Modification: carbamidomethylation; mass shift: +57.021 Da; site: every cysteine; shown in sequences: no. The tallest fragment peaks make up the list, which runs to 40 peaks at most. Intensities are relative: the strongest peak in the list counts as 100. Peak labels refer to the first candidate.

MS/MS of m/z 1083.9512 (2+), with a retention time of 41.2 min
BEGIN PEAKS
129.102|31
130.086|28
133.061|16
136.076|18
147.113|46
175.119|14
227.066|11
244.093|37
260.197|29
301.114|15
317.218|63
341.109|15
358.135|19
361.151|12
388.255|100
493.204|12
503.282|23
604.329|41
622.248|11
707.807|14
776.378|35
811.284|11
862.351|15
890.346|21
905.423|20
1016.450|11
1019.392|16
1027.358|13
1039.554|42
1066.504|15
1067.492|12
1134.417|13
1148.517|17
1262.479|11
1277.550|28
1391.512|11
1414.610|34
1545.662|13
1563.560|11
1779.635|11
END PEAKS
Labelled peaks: 147.113 = y1 +K, 260.197 = y2 +L, 317.218 = y3 +G, 388.255 = y4 +A, 503.282 = y5 +D, 604.329 = y6 +T, 776.378 = y8 +GD, 905.423 = y9 +E, 1277.550 = y12 +Q[+0.9840]DQ, 1414.610 = y13 +H, 707.807 = y13²⁺, 244.093 = b2 +DQ, 301.114 = b3 +G, 358.135 = b4 +G, 622.248 = b6 +YT, 890.346 = b8 +MH, 1019.392 = b9 +Q[+0.9840], 1134.417 = b10 +D, 1262.479 = b11 +Q, 1391.512 = b12 +E, 1563.560 = b14 +GD, 1779.635 = b16 +TD, 129.102 = y1-H2O, 130.086 = y1-NH3, 1016.450 = y10-NH3, 227.066 = b2-NH3, 341.109 = b4-NH3, 862.351 = a8, 136.076 = Y immonium
Sequence: DQGGYTMHQ[+0.9840]DQEGDTDAGLK
Conf.: 99%
Monoisotopic mass: 2165.8808 Da
Intensity explained: 81%
Backbone bonds with an ion: 16 of 19
Residues the ladder does not order: D1-Q2, Y5-T6, G13-D14

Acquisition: Taxonomy: Homo sapiens. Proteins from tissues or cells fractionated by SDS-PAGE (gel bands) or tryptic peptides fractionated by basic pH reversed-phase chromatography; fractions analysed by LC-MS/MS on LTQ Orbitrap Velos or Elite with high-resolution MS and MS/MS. Conditions of this sample: clinical group: histologically normal; time: fetal; material: brain; extract: basic reversed-phase peptide fractionation; method: basic reversed-phase fractionation, LTQ Orbitrap Elite; fraction: 16. Proteolytic enzyme: trypsin. The peptide ions were fragmented by HCD.